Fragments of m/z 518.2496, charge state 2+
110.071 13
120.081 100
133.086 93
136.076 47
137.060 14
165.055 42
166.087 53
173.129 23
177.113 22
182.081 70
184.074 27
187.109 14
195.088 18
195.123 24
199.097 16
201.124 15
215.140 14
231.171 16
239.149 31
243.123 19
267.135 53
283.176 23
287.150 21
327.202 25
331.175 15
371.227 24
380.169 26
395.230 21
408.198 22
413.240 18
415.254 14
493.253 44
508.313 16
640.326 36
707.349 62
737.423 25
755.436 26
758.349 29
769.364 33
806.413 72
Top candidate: GHNALFETF, confident
Mods: none
Calculated mass: 1034.4821 Da
Precursor mass error: +2.4 ppm
Bonds covered: 6 of 8
Species: Homo sapiens
Precursor neutral mass: 1034.485 Da
Explained peaks:
110.071 13 H immonium
120.081 100 F immonium
133.086 93 ?
136.076 47 ?
137.060 14 ?
165.055 42 ?
166.087 53 y1
173.129 23 ?
177.113 22 ?
182.081 70 ?
184.074 27 ?
187.109 14 ?
195.088 18 b2
195.123 24 ?
199.097 16 ?
201.124 15 ?
215.140 14 ?
231.171 16 ?
239.149 31 ?
243.123 19 ?
267.135 53 y2
283.176 23 ?
287.150 21 ?
327.202 25 ?
331.175 15 ?
371.227 24 ?
380.169 26 b4
395.230 21 ?
408.198 22 ?
413.240 18 ?
415.254 14 ?
493.253 44 b5
508.313 16 ?
640.326 36 b6
707.349 62 ?
737.423 25 ?
755.436 26 ?
758.349 29 ?
769.364 33 b7
806.413 72 ?

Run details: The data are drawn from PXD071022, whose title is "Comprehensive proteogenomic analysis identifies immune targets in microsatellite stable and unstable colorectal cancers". This sample is of Homo sapiens origin. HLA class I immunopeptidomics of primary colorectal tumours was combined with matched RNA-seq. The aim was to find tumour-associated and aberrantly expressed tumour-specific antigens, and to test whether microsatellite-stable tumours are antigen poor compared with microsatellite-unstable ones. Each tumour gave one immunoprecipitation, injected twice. Conditions of this sample: material: primary tumor tissue (colon); clinical group: colorectal adenocarcinoma; extract: HLA class I peptides (W6/32 immunoprecipitation). Sample preparation did not include digestion with a protease. Which instrument? Orbitrap Ascend.